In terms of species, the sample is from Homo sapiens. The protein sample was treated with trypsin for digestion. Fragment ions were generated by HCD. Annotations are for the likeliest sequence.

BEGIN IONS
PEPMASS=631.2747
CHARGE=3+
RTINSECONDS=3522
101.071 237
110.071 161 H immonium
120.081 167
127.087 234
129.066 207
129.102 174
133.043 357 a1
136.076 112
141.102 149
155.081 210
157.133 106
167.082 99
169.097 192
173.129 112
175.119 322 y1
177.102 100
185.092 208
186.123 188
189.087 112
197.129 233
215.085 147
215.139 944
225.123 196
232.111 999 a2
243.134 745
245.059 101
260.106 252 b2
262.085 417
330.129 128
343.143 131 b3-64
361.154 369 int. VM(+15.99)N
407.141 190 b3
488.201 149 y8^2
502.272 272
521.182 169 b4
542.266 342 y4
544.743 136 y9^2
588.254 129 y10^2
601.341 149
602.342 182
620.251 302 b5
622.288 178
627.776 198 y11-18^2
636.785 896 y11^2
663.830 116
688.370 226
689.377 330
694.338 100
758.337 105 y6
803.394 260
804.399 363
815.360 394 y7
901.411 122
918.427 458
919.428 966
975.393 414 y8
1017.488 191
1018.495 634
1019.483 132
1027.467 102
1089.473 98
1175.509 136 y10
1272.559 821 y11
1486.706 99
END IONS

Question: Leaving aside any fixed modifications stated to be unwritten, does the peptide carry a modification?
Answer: Yes, specifically carbamidomethylation on C1, oxidation on M3 and carbamidomethylation on C9.

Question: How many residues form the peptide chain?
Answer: 16 residues long.

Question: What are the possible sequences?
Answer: C(+57.02)VM(+15.99)NVPSLC(+57.02)GTDHTER (99%)